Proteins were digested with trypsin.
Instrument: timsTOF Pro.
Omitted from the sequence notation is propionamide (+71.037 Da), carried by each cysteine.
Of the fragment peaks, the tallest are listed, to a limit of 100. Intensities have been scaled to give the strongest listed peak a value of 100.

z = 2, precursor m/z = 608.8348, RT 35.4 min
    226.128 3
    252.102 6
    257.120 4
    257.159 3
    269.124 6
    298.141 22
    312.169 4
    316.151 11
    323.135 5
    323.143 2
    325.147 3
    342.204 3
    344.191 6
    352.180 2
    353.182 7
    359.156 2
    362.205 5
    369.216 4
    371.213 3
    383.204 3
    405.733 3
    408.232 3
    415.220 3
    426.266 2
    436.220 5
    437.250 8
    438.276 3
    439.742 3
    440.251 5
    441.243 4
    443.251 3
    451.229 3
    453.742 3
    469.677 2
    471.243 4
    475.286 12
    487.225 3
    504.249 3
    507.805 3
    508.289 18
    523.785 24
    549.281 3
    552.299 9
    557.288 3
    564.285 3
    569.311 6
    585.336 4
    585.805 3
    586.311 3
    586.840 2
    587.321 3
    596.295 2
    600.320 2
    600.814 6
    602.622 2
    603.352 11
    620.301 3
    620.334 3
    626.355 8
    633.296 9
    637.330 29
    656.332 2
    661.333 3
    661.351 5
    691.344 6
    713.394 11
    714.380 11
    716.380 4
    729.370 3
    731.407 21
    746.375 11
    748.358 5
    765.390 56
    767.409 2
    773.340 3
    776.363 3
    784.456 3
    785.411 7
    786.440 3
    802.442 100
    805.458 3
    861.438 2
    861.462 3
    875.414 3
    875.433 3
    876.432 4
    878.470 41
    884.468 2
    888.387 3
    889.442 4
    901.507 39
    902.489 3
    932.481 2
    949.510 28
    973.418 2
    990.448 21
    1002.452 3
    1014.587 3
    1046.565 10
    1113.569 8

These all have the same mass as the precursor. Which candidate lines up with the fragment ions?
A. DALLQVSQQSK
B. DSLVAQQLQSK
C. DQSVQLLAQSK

Candidate B: DSLVAQQLQSK.

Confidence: 99%
What each peak is: y7 802.442, y8 901.507, b3-18 298.141, y6 731.407, y4 475.286, y6-18 713.394, y5 603.352, y6-17 714.380, b3 316.151, y7-17 785.411, y3-18 344.191, y3 362.205, y5-18 585.336, y9 1014.587, b4 415.220, y5-17 586.311, y9(2+) 507.805, b6-18 596.295, y8-17 884.468, p-17(2+) 600.320